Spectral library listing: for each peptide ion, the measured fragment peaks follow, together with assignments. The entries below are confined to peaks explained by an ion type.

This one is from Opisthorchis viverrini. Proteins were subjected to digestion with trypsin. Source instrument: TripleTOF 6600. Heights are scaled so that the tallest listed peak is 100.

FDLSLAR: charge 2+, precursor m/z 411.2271
* [559.3541,100] (y5)
* [120.0821,78] (immonium F)
* [674.3782,56] (y6)
* [263.0984,48] (b2)
* [446.2768,33] (y4)
* [246.1598,22] (y2)
* [376.1855,22] (b3)
Confidence: strong

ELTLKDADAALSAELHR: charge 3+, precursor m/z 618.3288
* [712.3669,100] (y6)
* [554.3116,46] (y4)
* [612.6619,43] (p-NH3³⁺)
* [1028.5057,42] (b10)
* [625.3501,38] (y5)
* [825.4535,34] (y7)
* [957.5011,28] (b9)
* [612.3274,25] (p-H2O³⁺)
* [1010.5268,18] (b10-H2O)
* [425.2612,16] (y3)
* [1678.8895,14] (b16)
* [479.2487,14] (b9²⁺)
* [1141.5942,14] (b11)
* [313.1743,11] (y5²⁺)
* [356.6867,11] (y6²⁺)
* [243.1353,10] (b2)
* [698.8671,10] (y13²⁺)
* [175.1155,8] (y1)
* [215.1419,8] (a2)
* [344.1855,8] (b3)
* [939.4822,8] (b9-H2O)
* [448.7508,5] (y8²⁺)
Confidence: very strong